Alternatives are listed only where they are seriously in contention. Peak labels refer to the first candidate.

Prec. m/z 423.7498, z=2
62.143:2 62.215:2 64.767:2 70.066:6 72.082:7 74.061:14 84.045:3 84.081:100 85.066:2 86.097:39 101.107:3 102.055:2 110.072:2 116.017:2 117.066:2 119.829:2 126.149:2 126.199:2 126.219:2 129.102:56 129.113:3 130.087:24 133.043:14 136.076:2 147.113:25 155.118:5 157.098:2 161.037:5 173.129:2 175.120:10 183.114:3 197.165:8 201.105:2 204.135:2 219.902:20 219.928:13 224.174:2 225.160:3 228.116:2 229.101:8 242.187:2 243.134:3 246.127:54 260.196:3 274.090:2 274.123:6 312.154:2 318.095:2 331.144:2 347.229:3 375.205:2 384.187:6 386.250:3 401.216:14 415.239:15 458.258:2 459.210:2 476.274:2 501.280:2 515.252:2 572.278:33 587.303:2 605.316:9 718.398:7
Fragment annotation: y1 = 147.113 | y2 = 260.196 | y3 = 347.229 | y4 = 476.274 | y5 = 605.316 | y6 = 718.398 | b2 = 242.187 | b5 = 587.303 | y1-18 = 129.102 | y1-17 = 130.087 | y4-18 = 458.258 | b2-18 = 224.174 | b2-17 = 225.160 | a1 = 101.107 | prec-17(2+) = 415.239 | internal LEES = 459.210 | imm E-18 = 84.045 | imm K-17 = 84.081 | imm L/I = 86.097 | imm E = 102.055
Leading candidate: KLEESLK (confidence 0.98)
Modifications: none
Backbone bonds with an ion: 6 of 6
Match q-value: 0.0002
Order not fixed by the main ion series: none

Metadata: organism=Drosophila melanogaster. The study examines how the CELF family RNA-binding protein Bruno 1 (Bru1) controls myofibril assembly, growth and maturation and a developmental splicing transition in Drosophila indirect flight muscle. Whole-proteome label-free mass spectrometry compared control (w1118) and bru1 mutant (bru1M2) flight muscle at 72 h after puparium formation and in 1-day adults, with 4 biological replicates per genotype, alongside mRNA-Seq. Sample conditions: material: flight muscle. The proteins had been digested by trypsin. Instrument and fragmentation method: Q Exactive HF, HCD.